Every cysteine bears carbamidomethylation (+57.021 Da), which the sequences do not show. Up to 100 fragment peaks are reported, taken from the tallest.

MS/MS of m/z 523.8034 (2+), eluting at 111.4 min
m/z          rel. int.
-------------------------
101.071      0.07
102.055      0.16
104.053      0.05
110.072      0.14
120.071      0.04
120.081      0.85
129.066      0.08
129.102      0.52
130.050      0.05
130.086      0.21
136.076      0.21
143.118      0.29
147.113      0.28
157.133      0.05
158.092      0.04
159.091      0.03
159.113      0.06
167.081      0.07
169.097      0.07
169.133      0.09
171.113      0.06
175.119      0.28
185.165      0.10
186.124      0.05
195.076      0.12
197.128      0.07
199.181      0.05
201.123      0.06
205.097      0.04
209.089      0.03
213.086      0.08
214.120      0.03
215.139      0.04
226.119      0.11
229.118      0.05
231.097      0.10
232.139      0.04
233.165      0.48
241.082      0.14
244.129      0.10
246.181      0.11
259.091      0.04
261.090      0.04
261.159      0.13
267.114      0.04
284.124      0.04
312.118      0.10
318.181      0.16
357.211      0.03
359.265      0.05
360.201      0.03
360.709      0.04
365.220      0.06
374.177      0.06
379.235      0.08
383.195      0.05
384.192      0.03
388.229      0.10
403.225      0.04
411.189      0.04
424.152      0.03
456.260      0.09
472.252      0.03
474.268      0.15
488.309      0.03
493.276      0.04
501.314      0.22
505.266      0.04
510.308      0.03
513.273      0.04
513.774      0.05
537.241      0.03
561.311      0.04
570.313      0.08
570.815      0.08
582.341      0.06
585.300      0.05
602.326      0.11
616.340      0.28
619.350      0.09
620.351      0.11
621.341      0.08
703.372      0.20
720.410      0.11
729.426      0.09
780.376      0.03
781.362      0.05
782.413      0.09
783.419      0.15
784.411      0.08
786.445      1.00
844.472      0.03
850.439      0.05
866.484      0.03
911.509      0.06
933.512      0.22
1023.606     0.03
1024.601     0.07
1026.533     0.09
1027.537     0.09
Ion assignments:
120.081  imm. F
158.092  y1-NH3
175.119  y1
232.139  y2
233.165  a2
261.159  b2
318.181  b3
365.220  y6(2+)
388.229  y3
501.314  y4
616.340  y5
729.426  y6
786.445  y7
933.512  y8
Likeliest peptide: LFGLDIK(+27.99)GR
Confidence: 90%
Modifications: formylation on K7 | Formula: C48H79N13O13 | Theoretical neutral mass: 1045.5920 Da | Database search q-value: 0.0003 | From protein: Mitochondrial amidoxime reducing component 2 (Mtarc2, Q922Q1)

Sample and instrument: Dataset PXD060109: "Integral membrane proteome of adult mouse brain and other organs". The analysed material came from Mus musculus. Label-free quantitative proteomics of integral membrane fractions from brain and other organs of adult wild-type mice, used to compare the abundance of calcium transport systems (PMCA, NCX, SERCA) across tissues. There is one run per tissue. Sample details: genotype: wild type; material: intestine; extract: integral membrane fraction (carbonate-extracted); time: adult. The protease used was trypsin.